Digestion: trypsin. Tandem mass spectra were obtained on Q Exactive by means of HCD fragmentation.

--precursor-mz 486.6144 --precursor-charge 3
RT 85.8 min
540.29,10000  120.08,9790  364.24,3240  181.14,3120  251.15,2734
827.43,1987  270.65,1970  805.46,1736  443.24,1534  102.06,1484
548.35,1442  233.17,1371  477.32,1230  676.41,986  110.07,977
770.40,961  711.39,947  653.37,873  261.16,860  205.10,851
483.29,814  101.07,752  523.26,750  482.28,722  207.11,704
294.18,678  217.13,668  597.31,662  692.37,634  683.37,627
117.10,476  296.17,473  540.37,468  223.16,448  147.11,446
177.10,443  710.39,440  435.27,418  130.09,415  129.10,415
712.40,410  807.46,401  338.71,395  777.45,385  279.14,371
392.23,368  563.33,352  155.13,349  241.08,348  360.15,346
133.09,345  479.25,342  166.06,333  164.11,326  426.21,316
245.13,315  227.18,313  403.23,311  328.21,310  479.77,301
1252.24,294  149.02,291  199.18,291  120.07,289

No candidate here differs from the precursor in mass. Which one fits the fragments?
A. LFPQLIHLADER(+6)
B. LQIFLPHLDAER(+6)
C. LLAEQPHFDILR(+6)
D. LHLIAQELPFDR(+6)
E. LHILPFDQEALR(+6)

Option: D; peptide: LHLIAQELPFDR(+6).

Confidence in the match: secure, 99%
Fragment ions:
540.29 y(4)
120.08 imm. F
364.24 b(3)
181.14 y(1)
251.15 b(2)
270.65 y(4)++
805.46 b(7)
443.24 y(3)
102.06 imm. E
548.35 b(5)
477.32 b(4)
676.41 b(6)
110.07 imm. H
653.37 y(5)
101.07 imm. Q
523.26 y(4)-NH3
217.13 internal PF-CO
296.17 y(2)
223.16 a(2)
435.27 internal HLIA
338.71 b(6)++
279.14 y(2)-NH3
360.15 internal PFD
164.11 y(1)-NH3
426.21 y(3)-NH3
245.13 internal PF
227.18 internal LI
403.23 b(7)++
199.18 internal LI-CO